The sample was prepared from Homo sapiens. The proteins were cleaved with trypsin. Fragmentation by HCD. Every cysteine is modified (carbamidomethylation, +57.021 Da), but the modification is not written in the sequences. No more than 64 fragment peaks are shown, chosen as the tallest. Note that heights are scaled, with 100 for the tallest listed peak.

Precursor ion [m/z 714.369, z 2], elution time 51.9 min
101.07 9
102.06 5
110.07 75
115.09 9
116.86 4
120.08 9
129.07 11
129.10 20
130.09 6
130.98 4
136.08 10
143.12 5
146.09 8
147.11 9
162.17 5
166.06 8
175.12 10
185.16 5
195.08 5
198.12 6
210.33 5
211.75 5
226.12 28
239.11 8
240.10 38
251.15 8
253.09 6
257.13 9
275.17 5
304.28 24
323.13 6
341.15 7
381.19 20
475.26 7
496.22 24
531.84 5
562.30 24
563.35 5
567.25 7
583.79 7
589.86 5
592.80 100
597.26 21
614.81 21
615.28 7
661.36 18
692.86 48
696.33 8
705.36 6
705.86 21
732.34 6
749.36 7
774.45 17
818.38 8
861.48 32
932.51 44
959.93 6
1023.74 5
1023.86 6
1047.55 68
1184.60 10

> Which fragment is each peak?
175.12 y1, 475.26 y4, 562.30 y5, 661.36 y6, 774.45 y7, 861.48 y8, 932.51 y9, 1047.55 y10, 1184.60 y11, 592.80 y11²⁺, 381.19 b3, 496.22 b4, 567.25 b5, 226.12 b2-H2O, 749.36 b7-H2O, 705.36 prec-H2O²⁺, 705.86 prec-NH3²⁺, 251.15 internal IH, 253.09 internal HD, 101.07 imm Q, 110.07 imm H

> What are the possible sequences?
(carb)-SIHDASLVSTAQR (99%)

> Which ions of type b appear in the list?
b3, b4 and b5.